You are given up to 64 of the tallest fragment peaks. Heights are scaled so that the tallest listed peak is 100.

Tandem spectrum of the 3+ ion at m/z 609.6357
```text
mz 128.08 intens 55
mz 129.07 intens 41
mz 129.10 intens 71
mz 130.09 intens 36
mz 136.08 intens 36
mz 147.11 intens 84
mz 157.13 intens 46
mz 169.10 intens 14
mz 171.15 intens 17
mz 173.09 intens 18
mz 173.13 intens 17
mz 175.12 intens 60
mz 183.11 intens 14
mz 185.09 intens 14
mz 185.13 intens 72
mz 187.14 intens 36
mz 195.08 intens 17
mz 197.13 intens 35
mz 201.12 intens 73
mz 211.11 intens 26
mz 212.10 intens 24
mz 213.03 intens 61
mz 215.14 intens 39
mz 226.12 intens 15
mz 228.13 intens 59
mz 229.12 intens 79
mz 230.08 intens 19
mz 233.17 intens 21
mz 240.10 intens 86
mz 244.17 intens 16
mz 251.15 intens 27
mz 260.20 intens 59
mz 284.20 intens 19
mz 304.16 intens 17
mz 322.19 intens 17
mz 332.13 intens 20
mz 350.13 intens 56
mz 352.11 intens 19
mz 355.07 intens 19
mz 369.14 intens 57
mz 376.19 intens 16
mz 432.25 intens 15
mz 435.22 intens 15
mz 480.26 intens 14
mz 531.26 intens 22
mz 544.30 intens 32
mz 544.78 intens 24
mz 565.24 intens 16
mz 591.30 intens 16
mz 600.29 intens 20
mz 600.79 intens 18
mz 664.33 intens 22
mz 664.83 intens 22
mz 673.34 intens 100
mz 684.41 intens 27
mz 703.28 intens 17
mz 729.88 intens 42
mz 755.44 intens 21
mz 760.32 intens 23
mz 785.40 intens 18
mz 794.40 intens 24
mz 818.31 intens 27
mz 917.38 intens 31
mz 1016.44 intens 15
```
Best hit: [-17.0265]-QQEIEEQRLEEERK
Estimated probability: 99%
Alternatives: none found
Modified residues: cyclisation to pyroglutamate on the N-terminus
Formula: C75H123N23O30
Calculated monoisotopic mass: 1825.8806 Da
Mass error: +2.5 ppm
Explained intensity: 31%
Bonds covered: 6 of 13
Protein match: UBX domain-containing protein 3 (ubxn-3, H2L056)
Measured neutral mass: 1825.885 Da
Labelled peaks:
y1-H2O 129.10
y1-NH3 130.09
y1 147.11
a2 212.10
b2 240.10
b3-NH3 352.11
b3 369.14
y3 432.25
y8++ 544.30
y10-H2O++ 664.33
y10-NH3++ 664.83
y10++ 673.34
y11++ 729.88
y12-H2O++ 785.40
y12++ 794.40

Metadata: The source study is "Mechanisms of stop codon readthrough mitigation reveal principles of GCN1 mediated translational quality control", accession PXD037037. The study's record names Caenorhabditis elegans and Homo sapiens. The protein sample was treated with trypsin for digestion. Data were collected with HCD fragmentation on Q Exactive HF.